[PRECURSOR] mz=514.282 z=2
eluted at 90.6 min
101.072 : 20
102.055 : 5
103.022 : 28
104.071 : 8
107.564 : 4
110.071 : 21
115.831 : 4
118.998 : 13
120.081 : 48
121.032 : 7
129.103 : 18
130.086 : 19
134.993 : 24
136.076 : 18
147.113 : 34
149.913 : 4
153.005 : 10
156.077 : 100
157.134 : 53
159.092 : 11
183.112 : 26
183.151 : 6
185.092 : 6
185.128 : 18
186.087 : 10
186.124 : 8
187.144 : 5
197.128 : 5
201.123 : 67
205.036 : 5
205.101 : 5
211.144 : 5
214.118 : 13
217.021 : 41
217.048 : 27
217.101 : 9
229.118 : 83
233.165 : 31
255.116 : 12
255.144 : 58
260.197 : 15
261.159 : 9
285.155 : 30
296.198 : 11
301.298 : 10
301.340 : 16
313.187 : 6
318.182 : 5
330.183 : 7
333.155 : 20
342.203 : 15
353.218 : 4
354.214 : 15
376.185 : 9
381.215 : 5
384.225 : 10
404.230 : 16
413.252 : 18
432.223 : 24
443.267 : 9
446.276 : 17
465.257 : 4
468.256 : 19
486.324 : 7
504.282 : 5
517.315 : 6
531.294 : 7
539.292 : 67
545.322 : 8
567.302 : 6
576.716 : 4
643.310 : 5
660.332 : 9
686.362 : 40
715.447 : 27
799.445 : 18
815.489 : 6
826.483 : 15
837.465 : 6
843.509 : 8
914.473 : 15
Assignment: LDLFANVVH (confident)
Modifications: none
Formula: C48H74N12O13
Calculated mass: 1026.5498 Da
Cleavages seen: 8 of 8
Protein: Isocitrate dehydrogenase [NAD] subunit, mitochondrial (Idh3b, Q91VA7)
Species: Mus musculus
Termini: one end was not made by the enzyme
Residues the ladder does not order: none
Peaks accounted for:
y1 156.08
b2 229.12
y5 539.29
a2 201.12
y2 255.14
Imm-F 120.08
y6 686.36
internal ANV 285.16
internal FANV 432.22
Imm-H 110.07
internal FAN 333.16
y4 468.26
y7 799.45
b3 342.20
y8 914.47
y3 354.21
internal ANVV 384.23
internal DLF 376.19
internal NVV 313.19

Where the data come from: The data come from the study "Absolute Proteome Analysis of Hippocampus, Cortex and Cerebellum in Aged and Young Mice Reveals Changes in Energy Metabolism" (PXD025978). Sample: Mus musculus. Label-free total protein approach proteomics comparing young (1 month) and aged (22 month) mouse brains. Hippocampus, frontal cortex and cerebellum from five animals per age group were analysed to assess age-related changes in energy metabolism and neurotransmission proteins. Recorded for this sample: strain: C57BL/10J; extract: SDS lysate, MED FASP LysC and trypsin digest. enzyme=trypsin. Spectra were acquired by HCD fragmentation; the instrument was Q Exactive HF.